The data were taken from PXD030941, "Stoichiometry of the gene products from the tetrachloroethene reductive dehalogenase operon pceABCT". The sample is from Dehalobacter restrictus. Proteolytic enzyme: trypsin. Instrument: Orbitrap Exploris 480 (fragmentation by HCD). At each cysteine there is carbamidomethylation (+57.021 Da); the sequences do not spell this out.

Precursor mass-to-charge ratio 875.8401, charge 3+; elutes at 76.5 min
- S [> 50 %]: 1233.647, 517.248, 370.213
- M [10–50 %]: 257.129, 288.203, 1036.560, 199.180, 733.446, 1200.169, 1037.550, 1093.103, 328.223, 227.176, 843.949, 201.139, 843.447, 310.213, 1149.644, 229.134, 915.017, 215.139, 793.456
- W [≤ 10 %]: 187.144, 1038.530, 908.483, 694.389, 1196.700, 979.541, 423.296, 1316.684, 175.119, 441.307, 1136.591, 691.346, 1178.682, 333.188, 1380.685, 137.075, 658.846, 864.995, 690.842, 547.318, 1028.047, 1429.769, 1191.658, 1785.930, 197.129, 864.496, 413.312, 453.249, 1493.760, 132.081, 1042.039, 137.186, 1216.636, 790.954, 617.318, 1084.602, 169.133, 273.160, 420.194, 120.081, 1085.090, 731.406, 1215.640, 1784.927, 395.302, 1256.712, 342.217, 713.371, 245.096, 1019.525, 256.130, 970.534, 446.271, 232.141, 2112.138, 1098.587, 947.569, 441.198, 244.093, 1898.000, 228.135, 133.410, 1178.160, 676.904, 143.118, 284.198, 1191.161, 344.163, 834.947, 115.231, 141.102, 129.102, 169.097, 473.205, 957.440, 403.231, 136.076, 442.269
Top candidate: IITLINETFDLRPAAIINTLDLR (99%)
Formula: C119H201N31O35
Error: +3.2 ppm
Cleavages seen: 16 of 22
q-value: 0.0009
Species: Dehalobacter restrictus
Order not shown by the fragments: P13-I17, N18-L20
Assignments: {"120.081": "imm F", "175.119": "y1", "199.180": "a2", "227.176": "b2", "288.203": "y2", "310.213": "b3-H2O", "328.223": "b3", "403.231": "y3", "413.312": "a4", "423.296": "b4-H2O", "441.307": "b4", "442.269": "internal TLIN", "676.904": "y12(2+)", "731.406": "y6", "733.446": "y13(2+)", "790.954": "y14(2+)", "864.496": "y15(2+)", "864.995": "y15(2+) 13C", "915.017": "y16(2+)", "970.534": "y17-H2O(2+)", "979.541": "y17(2+)", "1028.047": "y18-NH3(2+)", "1036.560": "y18(2+)", "1093.103": "y19(2+)", "1149.644": "y20(2+)", "1178.682": "y11-H2O", "1191.161": "y21-H2O(2+)", "1191.658": "y21-NH3(2+)", "1196.700": "y11", "1200.169": "y21(2+)", "1256.712": "y22(2+)"}